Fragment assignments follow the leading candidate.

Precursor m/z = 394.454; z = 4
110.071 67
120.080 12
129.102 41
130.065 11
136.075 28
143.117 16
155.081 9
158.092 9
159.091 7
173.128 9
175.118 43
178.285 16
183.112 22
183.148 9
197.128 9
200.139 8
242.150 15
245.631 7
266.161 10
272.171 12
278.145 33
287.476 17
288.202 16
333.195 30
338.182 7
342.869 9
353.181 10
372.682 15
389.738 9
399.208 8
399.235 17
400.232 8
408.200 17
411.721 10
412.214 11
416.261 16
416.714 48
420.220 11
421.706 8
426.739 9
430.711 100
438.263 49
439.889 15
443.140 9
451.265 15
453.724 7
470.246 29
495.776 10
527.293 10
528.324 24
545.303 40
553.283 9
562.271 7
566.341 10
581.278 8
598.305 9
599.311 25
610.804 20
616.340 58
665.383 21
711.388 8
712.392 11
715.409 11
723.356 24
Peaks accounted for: 175.12 [y1] | 272.17 [y2] | 400.23 [y3] | 528.32 [y4] | 665.38 [y5] | 333.20 [y5^2+] | 389.74 [y6^2+] | 438.26 [y7^2+] | 495.78 [y8^2+] | 610.80 [y10^2+] | 439.89 [y11^3+] | 158.09 [y1-NH3] | 183.11 [b2-H2O] | 173.13 [a2] | 443.14 [internal-PDDD] | 110.07 [Imm-H]
Peptide: LSGPDDDPLHKQPR
Estimated probability: 0.99
Alternatives: -
PTMs: none | Elemental formula: C67H107N21O23 | Calculated monoisotopic mass: 1573.7849 Da | Intensity explained: 30% | Protein: Dipeptidyl peptidase 9 (DPP9, Q86TI2) | Species: Homo sapiens | Observed mass: 1573.787 Da | Residues the ladder does not order: L1-G3

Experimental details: Sample origin: Homo sapiens. The sample: strain: U2OS; material: cells; genotype: overexpression of TMEM55B-GFP; extract: GFP immunoprecipitation, gel bands. Digestion was done with trypsin. Spectra were acquired by HCD fragmentation; the instrument was Orbitrap Fusion Lumos.